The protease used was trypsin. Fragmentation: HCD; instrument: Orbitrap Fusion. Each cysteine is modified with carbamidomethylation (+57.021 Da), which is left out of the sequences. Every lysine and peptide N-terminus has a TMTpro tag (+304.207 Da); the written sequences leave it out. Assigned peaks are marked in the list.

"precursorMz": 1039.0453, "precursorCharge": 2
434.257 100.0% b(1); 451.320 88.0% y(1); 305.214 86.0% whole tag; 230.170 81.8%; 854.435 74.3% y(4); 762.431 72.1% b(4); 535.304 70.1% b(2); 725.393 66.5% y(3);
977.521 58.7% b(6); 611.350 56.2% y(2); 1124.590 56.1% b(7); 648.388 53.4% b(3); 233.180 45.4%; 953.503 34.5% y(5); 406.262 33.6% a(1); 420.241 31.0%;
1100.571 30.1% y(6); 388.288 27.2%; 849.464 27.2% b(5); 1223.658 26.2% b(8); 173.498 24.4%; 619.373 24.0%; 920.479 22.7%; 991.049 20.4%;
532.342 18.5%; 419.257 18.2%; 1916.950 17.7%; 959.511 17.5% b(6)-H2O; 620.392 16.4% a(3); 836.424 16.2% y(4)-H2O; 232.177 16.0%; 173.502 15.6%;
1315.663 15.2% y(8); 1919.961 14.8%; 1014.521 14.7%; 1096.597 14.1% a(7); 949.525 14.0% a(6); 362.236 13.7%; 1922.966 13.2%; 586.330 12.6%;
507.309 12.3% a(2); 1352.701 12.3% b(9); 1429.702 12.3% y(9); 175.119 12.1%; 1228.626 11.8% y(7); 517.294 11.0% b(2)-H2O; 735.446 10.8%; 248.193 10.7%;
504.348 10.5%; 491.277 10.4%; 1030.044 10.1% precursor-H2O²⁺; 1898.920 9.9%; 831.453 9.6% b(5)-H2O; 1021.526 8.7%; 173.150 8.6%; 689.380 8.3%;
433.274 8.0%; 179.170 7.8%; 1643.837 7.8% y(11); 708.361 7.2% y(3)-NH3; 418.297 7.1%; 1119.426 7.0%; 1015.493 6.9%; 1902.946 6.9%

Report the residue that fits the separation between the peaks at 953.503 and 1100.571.
The gap amounts to 147.068; the matching residue is phenylalanine (F) at residue mass 147.068.

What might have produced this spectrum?
ETLNSQFVENCK (confidence 0.99)

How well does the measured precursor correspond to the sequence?
The expected m/z is 1039.0476, making the error -2.2 ppm.

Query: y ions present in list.
y1, y2, y3, y4, y5, y6, y7, y8, y9 and y11.